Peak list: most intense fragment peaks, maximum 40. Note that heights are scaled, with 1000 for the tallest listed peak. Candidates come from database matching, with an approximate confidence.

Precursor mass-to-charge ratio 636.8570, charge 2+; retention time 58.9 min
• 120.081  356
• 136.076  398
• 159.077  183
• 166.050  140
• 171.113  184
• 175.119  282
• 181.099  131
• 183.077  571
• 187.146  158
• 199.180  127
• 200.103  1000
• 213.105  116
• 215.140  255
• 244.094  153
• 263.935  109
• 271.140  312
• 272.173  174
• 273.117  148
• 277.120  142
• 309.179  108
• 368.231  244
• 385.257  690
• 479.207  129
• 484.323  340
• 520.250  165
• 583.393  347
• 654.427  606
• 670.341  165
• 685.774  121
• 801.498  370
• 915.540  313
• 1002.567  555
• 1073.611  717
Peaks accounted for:
| m/z | ion |
|---|---|
| 120.081 | imm F |
| 159.077 | int. AS |
| 171.113 | int. AV |
| 175.119 | y1 |
| 183.077 | b2-NH3 |
| 200.103 | b2 |
| 271.140 | b3 |
| 273.117 | int. ASN |
| 368.231 | y3-NH3 |
| 385.257 | y3 |
| 484.323 | y4 |
| 583.393 | y5 |
| 654.427 | y6 |
| 801.498 | y7 |
| 915.540 | y8 |
| 1002.567 | y9 |
| 1073.611 | y10 |
Top candidate: AQASNFAVVPLR (confidence 99%)
PTMs: none
Molecular formula: C57H93N17O16
Error: +0.6 ppm
Matched intensity: 74%
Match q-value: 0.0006
Organism: Salpingoeca rosetta
Precursor neutral mass: 1271.699 Da
Stretches of unproven order: A1-Q2, P10-L11

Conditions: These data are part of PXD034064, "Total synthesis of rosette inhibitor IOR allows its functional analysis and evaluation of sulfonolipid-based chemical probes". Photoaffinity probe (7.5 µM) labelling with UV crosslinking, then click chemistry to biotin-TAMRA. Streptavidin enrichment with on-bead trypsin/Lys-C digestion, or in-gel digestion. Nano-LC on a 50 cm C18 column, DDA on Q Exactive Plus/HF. Proteolytic enzyme: trypsin.